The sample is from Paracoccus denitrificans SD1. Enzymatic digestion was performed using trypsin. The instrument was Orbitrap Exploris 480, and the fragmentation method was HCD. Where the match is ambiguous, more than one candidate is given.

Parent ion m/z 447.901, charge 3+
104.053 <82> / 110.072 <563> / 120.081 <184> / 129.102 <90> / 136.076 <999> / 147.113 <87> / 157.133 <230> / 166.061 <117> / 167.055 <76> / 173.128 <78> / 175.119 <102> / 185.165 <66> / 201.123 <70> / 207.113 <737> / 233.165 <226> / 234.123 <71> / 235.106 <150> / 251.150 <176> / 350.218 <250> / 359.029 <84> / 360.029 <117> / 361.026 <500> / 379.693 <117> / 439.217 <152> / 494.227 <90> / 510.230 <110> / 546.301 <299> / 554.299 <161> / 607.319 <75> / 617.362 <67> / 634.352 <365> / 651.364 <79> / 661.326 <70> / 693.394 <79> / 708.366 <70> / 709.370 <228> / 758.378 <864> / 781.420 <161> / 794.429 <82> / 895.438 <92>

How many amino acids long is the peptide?
12 residues.

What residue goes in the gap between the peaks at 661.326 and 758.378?
Delta = 97.052; match: proline (P) (residue mass 97.053).

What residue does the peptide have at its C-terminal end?
It is arginine (R).

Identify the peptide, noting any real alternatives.
AYVIHPDLGNSR (almost certain, 99%)

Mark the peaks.
136.076 is Y immonium | 758.378 is y7+ | 207.113 is a2+ | 110.072 is H immonium | 546.301 is y5+ | 350.218 is internal VIH | 251.150 is internal IH | 554.299 is y10++ | 439.217 is y8-H2O++ | 235.106 is b2+ | 379.693 is y7++ | 175.119 is y1+ | 895.438 is y8+ | 661.326 is y6+

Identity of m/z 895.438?
Peak m/z 895.438 -> y8+: the last 8 residues (HPDLGNSR), charge 1+.